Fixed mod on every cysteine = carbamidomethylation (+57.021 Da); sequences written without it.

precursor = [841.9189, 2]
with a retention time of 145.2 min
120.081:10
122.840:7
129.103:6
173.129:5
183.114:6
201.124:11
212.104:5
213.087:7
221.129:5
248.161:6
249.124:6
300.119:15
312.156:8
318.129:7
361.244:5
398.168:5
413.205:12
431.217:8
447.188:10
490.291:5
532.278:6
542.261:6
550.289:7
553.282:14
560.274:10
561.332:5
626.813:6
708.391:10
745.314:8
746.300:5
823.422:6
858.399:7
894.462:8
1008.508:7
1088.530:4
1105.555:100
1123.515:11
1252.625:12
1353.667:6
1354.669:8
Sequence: LSQ[Deamidated]TFPNADFAEITK 0.99
Calculated mass: 1681.8199 Da
Share of listed intensity explained: 81%
Bonds covered: 12 of 14
Source protein: Albumin (Alb, P07724)
Neutral mass: 1681.823 Da
Interpreted peaks: 1105.555 [y_10]; 300.119 [internal SQ[Deamidated]T-H2O]; 553.282 [y_10 2+]; 413.205 [b_4-H2O]; 1252.625 [y_11]; 201.124 [b_2]; 708.391 [y_6]; 560.274 [b_5-H2O]; 120.081 [imm(F)]; 894.462 [y_8]; 312.156 [b_3-H2O]; 431.217 [b_4]; 1354.669 [y_12 M+1]; 1008.508 [y_9]; 318.129 [internal SQ[Deamidated]T]; 248.161 [y_2]; 1353.667 [y_12]; 249.124 [internal TF]; 626.813 [y_11 2+]; 183.114 [b_2-H2O]; 129.103 [y_1-H2O]; 823.422 [y_7]; 212.104 [internal PN]; 221.129 [internal TF-CO]; 173.129 [a_2]; 561.332 [y_5]; 398.168 [internal PNAD]; 361.244 [y_3]; 490.291 [y_4]; 1088.530 [y_10-NH3]

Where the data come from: The specimen is from Mus musculus. Sample details: material: primary hepatocytes; genotype: liver-specific Cluh knockout. Protease for the digest: trypsin. Recorded with HCD fragmentation (instrument: Q Exactive).